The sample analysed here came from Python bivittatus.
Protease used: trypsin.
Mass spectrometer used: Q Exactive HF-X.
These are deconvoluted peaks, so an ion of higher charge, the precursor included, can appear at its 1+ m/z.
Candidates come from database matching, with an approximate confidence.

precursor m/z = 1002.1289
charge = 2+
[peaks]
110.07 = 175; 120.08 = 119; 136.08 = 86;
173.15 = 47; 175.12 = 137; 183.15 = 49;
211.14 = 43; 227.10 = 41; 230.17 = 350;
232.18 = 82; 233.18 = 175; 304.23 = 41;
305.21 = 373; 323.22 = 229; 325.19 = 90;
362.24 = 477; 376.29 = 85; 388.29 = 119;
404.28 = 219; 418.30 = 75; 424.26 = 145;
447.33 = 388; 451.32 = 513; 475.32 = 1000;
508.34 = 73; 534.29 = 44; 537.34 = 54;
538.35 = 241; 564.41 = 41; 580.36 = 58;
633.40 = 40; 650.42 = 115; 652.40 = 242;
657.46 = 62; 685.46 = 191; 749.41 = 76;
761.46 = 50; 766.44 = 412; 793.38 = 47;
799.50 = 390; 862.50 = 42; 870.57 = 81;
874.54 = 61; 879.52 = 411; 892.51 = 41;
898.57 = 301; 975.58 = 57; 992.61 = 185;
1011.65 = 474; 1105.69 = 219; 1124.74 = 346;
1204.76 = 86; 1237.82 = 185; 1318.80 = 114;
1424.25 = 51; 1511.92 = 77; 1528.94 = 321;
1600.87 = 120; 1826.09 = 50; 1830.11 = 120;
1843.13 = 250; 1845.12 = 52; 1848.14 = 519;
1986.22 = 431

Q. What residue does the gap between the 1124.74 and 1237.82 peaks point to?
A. Observed 113.08, residue mass 113.08, matched to leucine or isoleucine (L/I).

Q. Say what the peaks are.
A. 183.15 is LP-CO internal; 211.14 is LP internal; 305.21 is whole tag; 325.19 is PLN internal; 362.24 is b1; 424.26 is PLNV internal; 447.33 is a2; 451.32 is y1; 475.32 is b2; 537.34 is PLNVI internal; 538.35 is y2; 650.42 is PLNVIL internal; 652.40 is y3; 657.46 is a4; 685.46 is b4; 749.41 is y4-NH3; 766.44 is y4; 799.50 is b5; 862.50 is y5-NH3; 870.57 is a6; 879.52 is y5; 898.57 is b6; 975.58 is y6-NH3; 992.61 is y6; 1011.65 is b7; 1105.69 is y7; 1124.74 is b8; 1204.76 is y8; 1237.82 is b9; 1318.80 is y9; 1511.92 is y11-NH3; 1528.94 is y11

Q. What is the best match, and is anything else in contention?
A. [+304.2071]-GLPLNVILLNNSK[+304.2071] [99%]